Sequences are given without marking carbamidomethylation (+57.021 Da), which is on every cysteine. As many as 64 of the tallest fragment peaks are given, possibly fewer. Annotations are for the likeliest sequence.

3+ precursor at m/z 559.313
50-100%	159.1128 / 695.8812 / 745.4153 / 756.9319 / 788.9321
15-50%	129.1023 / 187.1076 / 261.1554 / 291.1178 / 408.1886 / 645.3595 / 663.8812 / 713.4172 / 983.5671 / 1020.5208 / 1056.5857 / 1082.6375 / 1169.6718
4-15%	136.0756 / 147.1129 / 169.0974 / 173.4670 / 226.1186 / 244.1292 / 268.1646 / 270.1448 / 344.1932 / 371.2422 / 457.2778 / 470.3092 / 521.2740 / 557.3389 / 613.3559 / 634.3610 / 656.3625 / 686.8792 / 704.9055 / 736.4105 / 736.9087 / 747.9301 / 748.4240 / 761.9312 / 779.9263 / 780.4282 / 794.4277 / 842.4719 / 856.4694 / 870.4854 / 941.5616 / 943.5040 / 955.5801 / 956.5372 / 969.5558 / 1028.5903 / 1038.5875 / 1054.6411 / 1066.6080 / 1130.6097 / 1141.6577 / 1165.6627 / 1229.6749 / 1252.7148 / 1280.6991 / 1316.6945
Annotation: 147.1129 (y1 +K) | 261.1554 (y2 +N) | 408.1886 (y3 +M[Oxidation]) | 521.2740 (y4 +L) | 634.3610 (y5 +L) | 1020.5208 (y9) | 645.3595 (y11²⁺ +IR) | 695.8812 (y12²⁺ +T) | 745.4153 (y13²⁺ +V) | 788.9321 (y14²⁺ +S) | 187.1076 (b2 +VS) | 129.1023 (y1-H2O) | 244.1292 (y2-NH3) | 344.1932 (y3-CH4SO) | 457.2778 (y4-CH4SO) | 613.3559 (y11-CH4SO²⁺) | 663.8812 (y12-CH4SO²⁺) | 686.8792 (y12-H2O²⁺) | 713.4172 (y13-CH4SO²⁺) | 736.4105 (y13-H2O²⁺) | 736.9087 (y13-NH3²⁺) | 756.9319 (y14-CH4SO²⁺) | 779.9263 (y14-H2O²⁺) | 169.0974 (b2-H2O) | 268.1646 (b3-H2O) | 159.1128 (a2) | 371.2422 (int TIR) | 470.3092 (int VTIR) | 780.4282 (y14-H2O²⁺ iso1)
Possible sequences:
1. VSVTIRPGMTLLM[Oxidation]NK (99%)
Matched intensity: 71% | Bond coverage: 10 of 14 | Stretches of unproven order: I5-R6, P7-T10

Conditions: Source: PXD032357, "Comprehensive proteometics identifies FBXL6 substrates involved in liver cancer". Species: Mus musculus. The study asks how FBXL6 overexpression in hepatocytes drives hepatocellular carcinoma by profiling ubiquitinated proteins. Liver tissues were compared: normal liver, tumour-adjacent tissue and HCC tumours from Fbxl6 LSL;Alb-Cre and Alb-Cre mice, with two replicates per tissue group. The digest was prepared with trypsin. Spectra were recorded on Orbitrap Fusion using HCD fragmentation.